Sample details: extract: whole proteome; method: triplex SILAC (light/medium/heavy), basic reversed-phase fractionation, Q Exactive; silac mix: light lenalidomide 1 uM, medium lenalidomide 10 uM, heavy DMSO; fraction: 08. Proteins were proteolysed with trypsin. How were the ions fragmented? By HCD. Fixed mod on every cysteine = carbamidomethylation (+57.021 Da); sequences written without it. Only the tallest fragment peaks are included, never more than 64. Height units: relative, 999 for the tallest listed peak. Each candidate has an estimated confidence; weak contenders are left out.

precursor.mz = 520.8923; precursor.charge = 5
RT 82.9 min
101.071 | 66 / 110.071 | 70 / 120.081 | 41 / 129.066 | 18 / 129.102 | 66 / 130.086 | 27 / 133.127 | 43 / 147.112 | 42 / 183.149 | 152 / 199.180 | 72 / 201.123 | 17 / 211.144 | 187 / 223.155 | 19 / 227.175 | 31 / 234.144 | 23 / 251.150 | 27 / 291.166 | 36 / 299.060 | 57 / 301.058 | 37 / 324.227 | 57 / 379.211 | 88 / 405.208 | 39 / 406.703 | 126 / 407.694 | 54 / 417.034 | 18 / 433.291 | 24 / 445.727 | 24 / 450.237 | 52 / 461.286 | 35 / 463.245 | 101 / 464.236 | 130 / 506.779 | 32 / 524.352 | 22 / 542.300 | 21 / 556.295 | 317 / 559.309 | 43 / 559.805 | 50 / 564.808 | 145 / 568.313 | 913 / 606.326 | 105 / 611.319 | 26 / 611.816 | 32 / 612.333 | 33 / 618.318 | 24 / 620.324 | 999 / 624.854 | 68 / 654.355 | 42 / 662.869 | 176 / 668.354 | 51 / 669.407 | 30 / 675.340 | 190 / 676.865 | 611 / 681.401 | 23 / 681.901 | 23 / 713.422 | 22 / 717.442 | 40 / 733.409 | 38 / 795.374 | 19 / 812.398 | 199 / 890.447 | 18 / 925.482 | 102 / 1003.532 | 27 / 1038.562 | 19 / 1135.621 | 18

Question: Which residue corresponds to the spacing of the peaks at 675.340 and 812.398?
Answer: The gap equals 137.058 and corresponds to histidine (H), which has a residue mass of 137.059.

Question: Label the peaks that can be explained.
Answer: [(101.071, "Imm-Q"), (110.071, "Imm-H"), (129.102, "y1-H2O"), (130.086, "y1-NH3"), (147.112, "y1"), (183.149, "int(LP-CO)"), (199.180, "int(IL-CO)"), (211.144, "int(LP)"), (223.155, "int(LH-CO)"), (227.175, "int(IL)"), (234.144, "y2"), (251.150, "int(LH)"), (291.166, "y3"), (324.227, "int(LLP)"), (379.211, "y11+++"), (405.208, "y4"), (406.703, "y8++"), (407.694, "b6++"), (461.286, "int(PLLH)"), (463.245, "y9++"), (464.236, "b7++"), (556.295, "b9++"), (559.309, "y11-H2O++"), (559.805, "y11-NH3++"), (568.313, "y11++"), (611.319, "b10-H2O++"), (611.816, "b10-NH3++"), (618.318, "y6"), (620.324, "b10++"), (624.854, "y12++"), (668.354, "b11-NH3++"), (675.340, "y7"), (676.865, "b11++"), (681.401, "y13++"), (681.901, "y13++ isotope"), (733.409, "b12++"), (795.374, "y8-NH3"), (812.398, "y8"), (925.482, "y9"), (1038.562, "y10"), (1135.621, "y11")]

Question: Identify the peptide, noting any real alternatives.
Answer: ERRDEQILAQLLPLLHGNVNGSK
ID confidence: secure
Next best: none in contention

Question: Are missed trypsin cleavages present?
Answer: After R2 and R3; 2 in total.

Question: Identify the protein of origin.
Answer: Chromatin assembly factor 1 subunit A (CHAF1A, Q13111), residues 729 to 751.

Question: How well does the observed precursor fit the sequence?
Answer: Theoretical m/z 520.8912; mass error +2.2 ppm.

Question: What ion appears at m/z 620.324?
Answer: The ion observed at m/z 620.324 is b10++. It represents the first 10 residues (ERRDEQILAQ), charge 2+.